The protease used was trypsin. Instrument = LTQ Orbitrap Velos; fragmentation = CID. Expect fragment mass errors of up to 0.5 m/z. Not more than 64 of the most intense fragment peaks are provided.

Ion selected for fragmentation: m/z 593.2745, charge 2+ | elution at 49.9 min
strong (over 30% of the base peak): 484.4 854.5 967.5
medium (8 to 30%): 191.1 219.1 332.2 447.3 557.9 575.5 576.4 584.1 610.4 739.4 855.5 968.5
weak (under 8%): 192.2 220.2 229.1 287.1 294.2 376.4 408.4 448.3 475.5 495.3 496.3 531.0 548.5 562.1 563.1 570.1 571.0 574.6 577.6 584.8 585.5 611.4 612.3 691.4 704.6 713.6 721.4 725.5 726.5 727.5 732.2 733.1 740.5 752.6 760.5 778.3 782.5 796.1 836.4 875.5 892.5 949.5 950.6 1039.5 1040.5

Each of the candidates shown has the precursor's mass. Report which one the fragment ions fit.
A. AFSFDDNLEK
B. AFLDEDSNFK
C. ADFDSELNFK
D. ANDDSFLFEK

The peptide is AFLDEDSNFK (B). b and y ions matched to peaks: 6 for A, 17 for B, 6 for C and 2 for D.

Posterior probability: 99%
Labelled peaks: y2 +FK = 294.2; y3 +N = 408.4; y4 +S = 495.3; y5 +D = 610.4; y6 +E = 739.4; y7 +D = 854.5; y8 +L = 967.5; y8^2+ = 484.4; y9^2+ +F = 557.9; b2 +AF = 219.1; b3 +L = 332.2; b4 +D = 447.3; b5 +E = 576.4; b6 +D = 691.4; b7 +S = 778.3; b8 +N = 892.5; b9 +F = 1039.5; a2 = 191.1; precursor-H2O^2+ = 584.1; b4 isotope = 448.3; y4 isotope = 496.3; b5 isotope = 577.6; y5 isotope = 611.4; y6 isotope = 740.5; y7 isotope = 855.5; y8 isotope = 968.5; b9 isotope = 1040.5